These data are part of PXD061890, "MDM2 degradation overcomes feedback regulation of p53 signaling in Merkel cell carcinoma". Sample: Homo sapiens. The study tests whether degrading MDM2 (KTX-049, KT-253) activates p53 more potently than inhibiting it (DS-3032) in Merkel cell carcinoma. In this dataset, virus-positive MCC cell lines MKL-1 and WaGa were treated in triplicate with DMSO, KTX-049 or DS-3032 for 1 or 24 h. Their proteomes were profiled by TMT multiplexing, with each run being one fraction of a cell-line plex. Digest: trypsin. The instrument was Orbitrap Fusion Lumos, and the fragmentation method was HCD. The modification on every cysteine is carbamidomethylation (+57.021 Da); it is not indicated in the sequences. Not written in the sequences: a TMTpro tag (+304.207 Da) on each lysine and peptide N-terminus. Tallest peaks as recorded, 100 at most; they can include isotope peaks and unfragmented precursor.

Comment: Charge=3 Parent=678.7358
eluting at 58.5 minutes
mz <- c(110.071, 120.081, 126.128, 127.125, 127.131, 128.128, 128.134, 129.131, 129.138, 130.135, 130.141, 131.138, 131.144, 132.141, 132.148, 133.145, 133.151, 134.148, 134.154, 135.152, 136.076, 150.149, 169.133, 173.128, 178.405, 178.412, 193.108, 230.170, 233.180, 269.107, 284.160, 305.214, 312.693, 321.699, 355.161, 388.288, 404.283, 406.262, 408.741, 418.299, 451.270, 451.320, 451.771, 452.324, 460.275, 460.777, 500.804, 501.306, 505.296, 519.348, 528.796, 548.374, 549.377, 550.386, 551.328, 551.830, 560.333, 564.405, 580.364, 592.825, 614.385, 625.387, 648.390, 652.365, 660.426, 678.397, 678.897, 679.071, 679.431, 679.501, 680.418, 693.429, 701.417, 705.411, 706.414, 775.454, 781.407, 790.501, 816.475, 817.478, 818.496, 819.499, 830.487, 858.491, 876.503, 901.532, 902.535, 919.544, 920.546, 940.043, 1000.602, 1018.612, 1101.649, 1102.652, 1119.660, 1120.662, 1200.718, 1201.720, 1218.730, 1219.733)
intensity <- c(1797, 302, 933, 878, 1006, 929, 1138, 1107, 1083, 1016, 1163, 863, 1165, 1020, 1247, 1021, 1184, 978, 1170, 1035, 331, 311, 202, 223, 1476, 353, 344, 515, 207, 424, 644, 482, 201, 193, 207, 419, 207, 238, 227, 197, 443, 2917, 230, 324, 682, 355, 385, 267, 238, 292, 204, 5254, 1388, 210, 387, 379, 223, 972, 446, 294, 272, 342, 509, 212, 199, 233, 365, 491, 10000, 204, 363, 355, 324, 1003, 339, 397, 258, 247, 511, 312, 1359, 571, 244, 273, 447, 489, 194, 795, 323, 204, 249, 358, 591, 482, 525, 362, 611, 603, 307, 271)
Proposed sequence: TIEGITVTVHMPK
Confidence in the match: 99%
Alternatives: none
Theoretical neutral mass: 2033.1840 Da
Precursor error: +0.8 ppm
Intensity explained: 61%
Bonds covered: 11 of 12
From protein: AP-3 complex subunit mu-1 (AP3M1, Q9Y2T2)
Location: 304-316
Peak assignments:
  451.320 y1
  548.374 y2
  816.475 y4
  408.741 y4 2+
  406.262 b1
  519.348 b2
  648.390 b3
  705.411 b4
  818.496 b5
  919.544 b6
  1018.612 b7
  1119.660 b8
  1218.730 b9
  901.532 b6-H2O
  1000.602 b7-H2O
  1101.649 b8-H2O
  1200.718 b9-H2O
  790.501 a5
  269.107 int HM
  110.071 imm(H)
  305.214 cleaved tag
  126.128 tag reporter
  127.125 tag reporter
  127.131 tag reporter
  128.128 tag reporter
  128.134 tag reporter
  129.131 tag reporter
  129.138 tag reporter
  130.135 tag reporter
  130.141 tag reporter
  131.138 tag reporter
  131.144 tag reporter
  132.141 tag reporter
  132.148 tag reporter
  133.145 tag reporter
  133.151 tag reporter
  134.148 tag reporter
  134.154 tag reporter
  135.152 tag reporter
  452.324 y1 13C
  549.377 y2 13C
  706.414 b4 13C
  817.478 y4 13C
  819.499 b5 13C
  902.535 b6-H2O 13C
  920.546 b6 13C
  1102.652 b8-H2O 13C
  1120.662 b8 13C
  1201.720 b9-H2O 13C
  1219.733 b9 13C